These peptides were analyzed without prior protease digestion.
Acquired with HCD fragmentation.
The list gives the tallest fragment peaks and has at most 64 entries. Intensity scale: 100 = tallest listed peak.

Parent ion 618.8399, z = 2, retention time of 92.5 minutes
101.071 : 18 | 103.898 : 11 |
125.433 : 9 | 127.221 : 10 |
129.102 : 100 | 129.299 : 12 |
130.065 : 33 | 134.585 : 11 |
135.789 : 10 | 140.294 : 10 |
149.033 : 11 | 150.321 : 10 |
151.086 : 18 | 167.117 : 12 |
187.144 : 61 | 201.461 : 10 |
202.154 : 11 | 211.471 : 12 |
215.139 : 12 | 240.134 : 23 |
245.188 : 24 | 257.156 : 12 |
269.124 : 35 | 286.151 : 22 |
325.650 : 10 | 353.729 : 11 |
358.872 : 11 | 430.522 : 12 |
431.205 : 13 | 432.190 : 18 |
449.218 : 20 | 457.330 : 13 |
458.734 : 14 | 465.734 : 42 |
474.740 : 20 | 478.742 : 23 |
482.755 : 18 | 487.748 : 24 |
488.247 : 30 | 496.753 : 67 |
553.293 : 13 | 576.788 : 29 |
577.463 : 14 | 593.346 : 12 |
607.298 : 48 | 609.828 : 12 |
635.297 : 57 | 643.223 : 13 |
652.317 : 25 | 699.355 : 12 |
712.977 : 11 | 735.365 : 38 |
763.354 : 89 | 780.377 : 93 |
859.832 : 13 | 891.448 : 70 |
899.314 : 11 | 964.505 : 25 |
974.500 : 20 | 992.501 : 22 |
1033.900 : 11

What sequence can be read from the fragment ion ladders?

The precursor appears at m/z 618.8399 with charge 2+; its neutral mass is 1235.665 Da.

Here is the b series, read from the N-terminus and starting from a proton (1.007):
b2 286.151: +285.144 = possibly E + R, or V + W
b3 449.218: +163.067 = Y
b4 635.297: +186.079 = W
b5 763.354: +128.057 = Q
b6 891.448: +128.094 = K
b7 992.501: +101.053 = T
How far from the last b ion to MH+ minus water? 226.16 = a gap consistent with L/I + L/I

These steps get as far as <gap 285.144>YWQKT<gap 226.16>, leaving the gaps open.

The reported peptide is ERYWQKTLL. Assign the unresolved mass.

ER weighs 285.144, for the gap of 285.144.
LL weighs 226.168, for the gap of 226.16.
Calculated mass 1235.666 Da; observed 1235.665 Da.

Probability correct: 99%
Ion assignments: 101.071: Q immonium, 245.188: y2+, 269.124: b2-NH3+, 286.151: b2+, 431.205: b3-H2O+, 432.190: b3-NH3+, 449.218: b3+, 487.748: b7-H2O++, 488.247: b7-NH3++, 496.753: b7++, 553.293: b8++, 607.298: a4+, 609.828: p-H2O++, 635.297: b4+, 735.365: a5+, 763.354: b5+, 891.448: b6+, 964.505: a7+, 974.500: b7-H2O+, 992.501: b7+